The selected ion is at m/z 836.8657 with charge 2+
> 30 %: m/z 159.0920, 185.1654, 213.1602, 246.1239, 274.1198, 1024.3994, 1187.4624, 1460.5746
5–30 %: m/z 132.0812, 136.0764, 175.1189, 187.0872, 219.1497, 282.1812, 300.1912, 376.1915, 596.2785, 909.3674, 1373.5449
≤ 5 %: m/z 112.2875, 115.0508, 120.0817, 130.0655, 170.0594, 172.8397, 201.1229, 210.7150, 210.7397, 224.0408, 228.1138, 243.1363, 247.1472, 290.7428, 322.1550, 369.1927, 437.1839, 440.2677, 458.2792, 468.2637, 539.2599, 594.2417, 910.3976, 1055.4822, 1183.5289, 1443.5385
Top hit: VISWYDN[Ammonia-loss]ESGYSNR
Reliability: leaning, 70%
Precursor neutral mass: 1671.717 Da
Annotation: 175.1189 y_1 | 376.1915 y_3 | 539.2599 y_4 | 596.2785 y_5 | 909.3674 y_8 | 1024.3994 y_9 | 1187.4624 y_10 | 594.2417 y_10++ | 1373.5449 y_11 | 1460.5746 y_12 | 213.1602 b_2 | 300.1912 b_3 | 1443.5385 y_12-NH3 | 282.1812 b_3-H2O | 468.2637 b_4-H2O | 185.1654 a_2 | 201.1229 int(IS) | 246.1239 int(SW-CO) | 274.1198 int(SW) | 437.1839 int(SWY) | 136.0764 immonium Y | 159.0920 immonium W

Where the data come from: Organism: Bacillus subtilis subsp. subtilis str. 168. The sample: strain: 168. Proteolytic enzyme: trypsin. Tandem mass spectra were obtained on Q Exactive.